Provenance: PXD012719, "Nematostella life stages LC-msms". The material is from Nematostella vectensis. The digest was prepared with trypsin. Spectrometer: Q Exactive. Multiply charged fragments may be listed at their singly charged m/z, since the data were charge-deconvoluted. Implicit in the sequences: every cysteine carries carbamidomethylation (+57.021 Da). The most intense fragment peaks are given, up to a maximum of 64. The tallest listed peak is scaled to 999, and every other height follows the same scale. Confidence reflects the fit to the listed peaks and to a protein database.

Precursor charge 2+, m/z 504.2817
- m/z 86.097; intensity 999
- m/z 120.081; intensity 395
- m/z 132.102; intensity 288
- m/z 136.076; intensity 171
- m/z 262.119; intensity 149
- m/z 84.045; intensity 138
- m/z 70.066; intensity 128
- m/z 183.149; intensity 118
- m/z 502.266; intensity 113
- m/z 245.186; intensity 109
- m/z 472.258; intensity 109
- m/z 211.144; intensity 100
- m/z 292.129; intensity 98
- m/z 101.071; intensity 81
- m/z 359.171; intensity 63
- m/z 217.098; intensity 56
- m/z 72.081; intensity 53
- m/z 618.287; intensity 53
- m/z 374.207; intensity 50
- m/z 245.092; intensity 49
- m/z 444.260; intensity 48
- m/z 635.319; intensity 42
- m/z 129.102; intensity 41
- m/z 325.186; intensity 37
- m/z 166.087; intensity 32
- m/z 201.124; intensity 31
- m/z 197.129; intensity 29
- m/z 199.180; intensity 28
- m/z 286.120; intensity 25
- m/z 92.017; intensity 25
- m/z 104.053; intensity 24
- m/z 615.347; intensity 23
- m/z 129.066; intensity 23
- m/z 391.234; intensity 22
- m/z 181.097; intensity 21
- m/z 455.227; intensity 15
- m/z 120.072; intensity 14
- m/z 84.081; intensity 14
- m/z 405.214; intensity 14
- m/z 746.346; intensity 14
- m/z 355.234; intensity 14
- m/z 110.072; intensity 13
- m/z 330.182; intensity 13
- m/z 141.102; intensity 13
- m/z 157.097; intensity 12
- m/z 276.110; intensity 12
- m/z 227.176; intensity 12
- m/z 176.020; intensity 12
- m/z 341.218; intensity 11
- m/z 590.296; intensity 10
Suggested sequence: FNPIYQLL
Assignment confidence: confident
Other possibilities: none close
Mods: none
Monoisotopic mass: 1006.5488 Da
Intensity explained: 87%
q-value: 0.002
Cleavage: one end was not made by the enzyme
Residues whose order the peaks leave open: F1-N2
Fragment matches:
86.097,L/I immonium
120.081,F immonium
132.102,y1
136.076,Y immonium
262.119,b2
84.045,Q-NH3 immonium
70.066,P immonium
183.149,int PI-CO
502.266,int PIYQ
245.186,y2
472.258,b4
211.144,int PI
292.129,int YQ
101.071,Q immonium
359.171,b3
618.287,b5-NH3
374.207,int PIY
245.092,b2-NH3
444.260,a4
635.319,b5
325.186,int NPI
615.347,int PIYQL
455.227,b4-NH3
405.214,int IYQ
746.346,b6-NH3
355.234,y3-H2O
227.176,y2-H2O